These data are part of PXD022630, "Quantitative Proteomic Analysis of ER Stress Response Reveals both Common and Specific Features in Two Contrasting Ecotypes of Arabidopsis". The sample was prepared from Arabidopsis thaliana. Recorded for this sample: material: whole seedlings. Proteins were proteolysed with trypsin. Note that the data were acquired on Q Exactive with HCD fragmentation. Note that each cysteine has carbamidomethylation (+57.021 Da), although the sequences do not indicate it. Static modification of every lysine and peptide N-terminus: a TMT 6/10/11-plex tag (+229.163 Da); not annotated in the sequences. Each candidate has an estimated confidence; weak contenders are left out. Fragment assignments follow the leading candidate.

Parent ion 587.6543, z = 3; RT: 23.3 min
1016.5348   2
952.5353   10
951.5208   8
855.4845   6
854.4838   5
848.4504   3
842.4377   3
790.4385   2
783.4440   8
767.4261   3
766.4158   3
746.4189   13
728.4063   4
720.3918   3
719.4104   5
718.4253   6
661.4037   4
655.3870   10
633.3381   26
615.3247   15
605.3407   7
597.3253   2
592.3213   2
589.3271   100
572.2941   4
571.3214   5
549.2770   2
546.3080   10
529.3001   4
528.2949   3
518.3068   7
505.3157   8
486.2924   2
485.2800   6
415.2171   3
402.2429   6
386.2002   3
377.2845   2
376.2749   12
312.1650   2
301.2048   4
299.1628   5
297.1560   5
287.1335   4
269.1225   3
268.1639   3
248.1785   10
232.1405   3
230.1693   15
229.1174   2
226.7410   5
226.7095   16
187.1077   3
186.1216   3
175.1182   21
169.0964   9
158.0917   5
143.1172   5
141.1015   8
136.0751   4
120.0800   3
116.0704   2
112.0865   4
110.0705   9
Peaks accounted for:
175.1182,y1 +R
232.1405,y2 +G
402.2429,y4 +GL
549.2770,y5 +M[Oxidation]
301.2048,b1 +A
546.3080,b4 +SGT
633.3381,b5 +S
746.4189,b6 +L
158.0917,y1-NH3
485.2800,y5-CH4SO
655.3870,y7-CH4SO
783.4440,y8-CH4SO
854.4838,y9-CH4SO
951.5208,y10-CH4SO
528.2949,b4-H2O
615.3247,b5-H2O
728.4063,b6-H2O
518.3068,a4
605.3407,a5
718.4253,a6
297.1560,internal PAQ
112.0865,R-NH3 immonium
230.1693,intact tag
Best hit: ASGTSLPAQGLM[Oxidation]GLGR
Certainty: very high, 99%
Modifications: oxidation on M12 | Error: -2.4 ppm | Bonds covered: 8 of 15 | Precursor neutral mass: 1759.941 Da